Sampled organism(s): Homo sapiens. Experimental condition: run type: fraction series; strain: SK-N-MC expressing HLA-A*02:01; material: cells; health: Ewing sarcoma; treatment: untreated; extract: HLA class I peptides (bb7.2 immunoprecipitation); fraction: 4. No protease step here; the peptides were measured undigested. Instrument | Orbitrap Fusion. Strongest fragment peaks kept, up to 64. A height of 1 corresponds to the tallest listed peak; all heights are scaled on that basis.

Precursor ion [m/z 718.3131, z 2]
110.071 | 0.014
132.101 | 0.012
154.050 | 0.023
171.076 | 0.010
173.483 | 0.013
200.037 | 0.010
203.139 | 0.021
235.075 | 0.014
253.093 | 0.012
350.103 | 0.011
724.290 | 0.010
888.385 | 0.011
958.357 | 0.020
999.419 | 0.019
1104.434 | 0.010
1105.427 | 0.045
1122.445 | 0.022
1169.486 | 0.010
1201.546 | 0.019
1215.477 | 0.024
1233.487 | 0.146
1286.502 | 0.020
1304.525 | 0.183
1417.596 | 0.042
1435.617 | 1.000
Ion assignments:
* 132.101 = y1
* 203.139 = y2
* 1201.546 = y10
* 235.075 = b2
* 350.103 = b3
* 958.357 = b8
* 1105.427 = b9
* 1233.487 = b10
* 1304.525 = b11
* 171.076 = b2-CH4SO
* 1169.486 = b10-CH4SO
* 1215.477 = b10-H2O
* 1286.502 = b11-H2O
* 1435.617 = parent
* 110.071 = imm(H)
Likeliest peptide: SM(+15.99)DELNHDFQAL
Assignment confidence: 0.99
Modifications: oxidation on M2; Molecular formula: C60H90N16O23S; Matched intensity: 90%; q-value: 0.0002; Source protein: Pumilio homolog 1 (PUM1, Q14671); Residues whose order the peaks leave open: S1-M2, E4-D8